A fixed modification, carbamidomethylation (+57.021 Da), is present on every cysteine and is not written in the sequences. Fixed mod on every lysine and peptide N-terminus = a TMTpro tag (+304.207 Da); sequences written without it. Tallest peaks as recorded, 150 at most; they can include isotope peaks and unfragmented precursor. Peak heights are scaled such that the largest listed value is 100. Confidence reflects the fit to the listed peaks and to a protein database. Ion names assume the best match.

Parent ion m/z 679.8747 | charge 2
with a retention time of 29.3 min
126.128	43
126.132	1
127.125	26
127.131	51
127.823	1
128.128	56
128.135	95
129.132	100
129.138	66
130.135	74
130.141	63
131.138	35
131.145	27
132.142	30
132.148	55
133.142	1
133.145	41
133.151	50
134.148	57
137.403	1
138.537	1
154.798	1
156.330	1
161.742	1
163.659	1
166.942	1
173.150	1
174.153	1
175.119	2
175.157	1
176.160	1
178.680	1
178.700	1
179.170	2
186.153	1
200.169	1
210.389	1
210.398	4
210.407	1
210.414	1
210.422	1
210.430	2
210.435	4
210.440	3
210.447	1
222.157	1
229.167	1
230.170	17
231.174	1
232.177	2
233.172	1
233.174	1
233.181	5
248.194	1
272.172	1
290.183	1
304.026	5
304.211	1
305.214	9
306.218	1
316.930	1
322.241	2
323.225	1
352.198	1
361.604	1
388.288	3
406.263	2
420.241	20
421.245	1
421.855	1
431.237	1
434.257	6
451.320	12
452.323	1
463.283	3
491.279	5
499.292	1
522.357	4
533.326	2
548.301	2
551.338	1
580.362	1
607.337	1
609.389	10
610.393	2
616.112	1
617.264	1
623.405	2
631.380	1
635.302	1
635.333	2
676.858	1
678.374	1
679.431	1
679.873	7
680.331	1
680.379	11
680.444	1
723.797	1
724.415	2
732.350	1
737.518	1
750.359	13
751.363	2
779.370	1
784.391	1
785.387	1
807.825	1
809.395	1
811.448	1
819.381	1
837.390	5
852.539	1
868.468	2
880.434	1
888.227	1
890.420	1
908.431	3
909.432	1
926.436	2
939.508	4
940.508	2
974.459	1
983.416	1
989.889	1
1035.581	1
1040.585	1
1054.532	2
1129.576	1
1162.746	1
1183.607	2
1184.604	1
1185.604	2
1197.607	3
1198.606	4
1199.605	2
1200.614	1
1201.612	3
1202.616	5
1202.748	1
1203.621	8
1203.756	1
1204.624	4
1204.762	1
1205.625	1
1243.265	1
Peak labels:
y_1 +K	451.320
y_2 +A	522.357
y_3 +S	609.389
y_4 +D	724.415
y_5 +S	811.448
y_6 +G	868.468
y_7 +A	939.508
b_1 +D	420.241
b_2 +A	491.279
b_3 +G	548.301
b_4 +S	635.333
b_5 +D	750.359
b_6 +S	837.390
b_7 +A	908.431
b_5-H2O	732.350
b_6-H2O	819.381
b_7-H2O	890.420
a_2	463.283
a_4	607.337
a_6	809.395
a_7	880.434
parent^2	679.873
cleaved tag	305.214
tag reporter	126.128
tag reporter	126.132
tag reporter	127.125
tag reporter	127.131
tag reporter	128.128
tag reporter	128.135
tag reporter	129.132
tag reporter	129.138
tag reporter	130.135
tag reporter	130.141
tag reporter	131.138
tag reporter	131.145
tag reporter	132.142
tag reporter	132.148
tag reporter	133.142
tag reporter	133.145
tag reporter	133.151
tag reporter	134.148
cleaved tag M+1	306.218
b_1 M+1	421.245
y_1 M+1	452.323
y_3 M+1	610.393
parent^2 M+1	680.379
b_5 M+1	751.363
b_7 M+1	909.432
y_7 M+1	940.508
Best candidate: DAGSDSAK
Confidence: very strong, 99%
Runners-up: nothing close
Monoisotopic mass: 1357.7335 Da
Precursor mass error: +1.0 ppm
Explained intensity: 87%
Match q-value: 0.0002
Species: Rattus norvegicus
Order not shown by the fragments: none

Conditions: The sample was taken from Rattus norvegicus. The digestion used trypsin. Instrument = Q Exactive HF; fragmentation = HCD.